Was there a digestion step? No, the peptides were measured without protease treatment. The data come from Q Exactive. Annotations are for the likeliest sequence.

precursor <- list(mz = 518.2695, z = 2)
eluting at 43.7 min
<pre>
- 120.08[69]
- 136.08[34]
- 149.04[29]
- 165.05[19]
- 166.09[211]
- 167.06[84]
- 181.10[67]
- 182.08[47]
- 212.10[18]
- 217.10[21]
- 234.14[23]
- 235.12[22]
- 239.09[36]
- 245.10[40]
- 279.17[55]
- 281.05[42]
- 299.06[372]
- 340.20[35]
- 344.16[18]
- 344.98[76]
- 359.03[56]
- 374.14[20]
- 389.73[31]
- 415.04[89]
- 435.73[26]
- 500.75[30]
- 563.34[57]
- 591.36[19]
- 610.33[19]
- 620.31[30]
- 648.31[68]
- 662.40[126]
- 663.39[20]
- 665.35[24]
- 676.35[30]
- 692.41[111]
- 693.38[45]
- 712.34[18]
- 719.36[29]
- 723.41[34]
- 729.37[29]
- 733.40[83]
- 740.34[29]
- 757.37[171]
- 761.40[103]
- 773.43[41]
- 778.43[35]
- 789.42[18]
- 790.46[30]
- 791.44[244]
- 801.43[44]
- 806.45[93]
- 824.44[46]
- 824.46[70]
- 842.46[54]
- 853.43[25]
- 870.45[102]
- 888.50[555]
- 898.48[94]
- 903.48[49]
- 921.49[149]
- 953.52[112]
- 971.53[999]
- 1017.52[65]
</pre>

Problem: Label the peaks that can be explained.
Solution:
166.09	y1 +F
279.17	y2 +L
563.34	y5 +RGA
662.40	y6 +V
791.44	y7 +E
888.50	y8 +P
245.10	b2 +M[Oxidation]P
374.14	b3 +E
757.37	b7
870.45	b8 +L
435.73	b8++
773.43	y7-H2O
181.10	b2-CH4SO
740.34	b7-NH3
853.43	b8-NH3
217.10	a2
729.37	a7
842.46	a8
610.33	internal-PEVRGA

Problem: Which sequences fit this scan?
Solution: M[Oxidation]PEVRGALF
Certainty: near certain, 99%

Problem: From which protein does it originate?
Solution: V-type proton ATPase subunit E 1 (ATP6V1E1, P36543), residues 208 to 216.